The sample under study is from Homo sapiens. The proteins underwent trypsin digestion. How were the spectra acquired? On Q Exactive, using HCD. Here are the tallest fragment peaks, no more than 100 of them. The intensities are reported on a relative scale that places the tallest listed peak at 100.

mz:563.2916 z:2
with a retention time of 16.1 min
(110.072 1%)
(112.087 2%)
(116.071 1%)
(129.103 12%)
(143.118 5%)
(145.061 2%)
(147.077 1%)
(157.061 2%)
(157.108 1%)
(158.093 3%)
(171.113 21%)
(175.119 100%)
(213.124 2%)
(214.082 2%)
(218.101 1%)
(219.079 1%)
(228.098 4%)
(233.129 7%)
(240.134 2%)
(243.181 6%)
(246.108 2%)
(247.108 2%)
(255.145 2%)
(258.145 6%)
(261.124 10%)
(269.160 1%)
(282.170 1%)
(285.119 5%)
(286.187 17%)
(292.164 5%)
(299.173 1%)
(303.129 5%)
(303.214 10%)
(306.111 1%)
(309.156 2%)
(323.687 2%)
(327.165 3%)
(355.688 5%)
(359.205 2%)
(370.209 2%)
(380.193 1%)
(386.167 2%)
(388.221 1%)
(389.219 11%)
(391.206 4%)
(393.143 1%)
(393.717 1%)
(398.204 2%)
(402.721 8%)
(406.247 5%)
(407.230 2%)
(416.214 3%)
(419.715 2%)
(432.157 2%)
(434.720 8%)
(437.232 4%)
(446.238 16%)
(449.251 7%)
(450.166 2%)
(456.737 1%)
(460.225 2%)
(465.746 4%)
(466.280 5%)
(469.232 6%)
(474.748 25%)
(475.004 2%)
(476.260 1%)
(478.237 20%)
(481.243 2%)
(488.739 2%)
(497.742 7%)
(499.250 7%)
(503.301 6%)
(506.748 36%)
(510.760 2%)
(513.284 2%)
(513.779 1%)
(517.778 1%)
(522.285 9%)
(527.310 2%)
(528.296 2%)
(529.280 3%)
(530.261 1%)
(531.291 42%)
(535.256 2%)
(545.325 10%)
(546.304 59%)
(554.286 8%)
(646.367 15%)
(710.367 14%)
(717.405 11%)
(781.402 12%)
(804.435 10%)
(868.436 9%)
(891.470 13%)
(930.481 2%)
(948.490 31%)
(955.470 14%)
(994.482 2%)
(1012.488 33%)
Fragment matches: 175.119 y1 +R; 303.214 y2 +K; 466.280 y3 +Y; 710.367 y5 +M[+15.9949]P; 355.688 y5++; 781.402 y6 +A; 391.206 y6++; 868.436 y7 +S; 434.720 y7++; 955.470 y8 +S; 478.237 y8++; 1012.488 y9 +G; 506.748 y9++; 171.113 b2 +IG; 258.145 b3 +S; 416.214 b5 +SA; 157.108 y1-H2O; 158.093 y1-NH3; 286.187 y2-NH3; 449.251 y3-NH3; 546.304 y4-NH3; 646.367 y5-CH4SO; 323.687 y5-CH4SO++; 717.405 y6-CH4SO; 359.205 y6-CH4SO++; 804.435 y7-CH4SO; 402.721 y7-CH4SO++; 891.470 y8-CH4SO; 446.238 y8-CH4SO++; 469.232 y8-H2O++; 948.490 y9-CH4SO; 994.482 y9-H2O; 474.748 y9-CH4SO++; 497.742 y9-H2O++; 240.134 b3-H2O; 327.165 b4-H2O; 398.204 b5-H2O; 499.250 b6-CH4SO; 143.118 a2; 388.221 a5; 531.291 parent-CH4SO++; 554.286 parent-H2O++; 145.061 int. GS; 219.079 int. AM[+15.9949]; 228.098 int. SSA-H2O; 233.129 int. PY-CO; 246.108 int. SSA; 261.124 int. PY; 292.164 int. YK; 303.129 int. GSSA; 306.111 int. SAM[+15.9949]; 389.219 int. PYK; 393.143 int. SSAM[+15.9949]; 112.087 Imm-R-NH3
Proposed peptide: IGSSAM[+15.9949]PYKR
How sure: 99%
Modifications: oxidation on M6; Calculated mass: 1124.5648 Da; Share of listed intensity explained: 84%; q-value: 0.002; From protein: Adenylosuccinate lyase (ADSL, P30566); Residues: 287-296; Measured neutral mass: 1124.569 Da; Peptide ends: one end was not made by the enzyme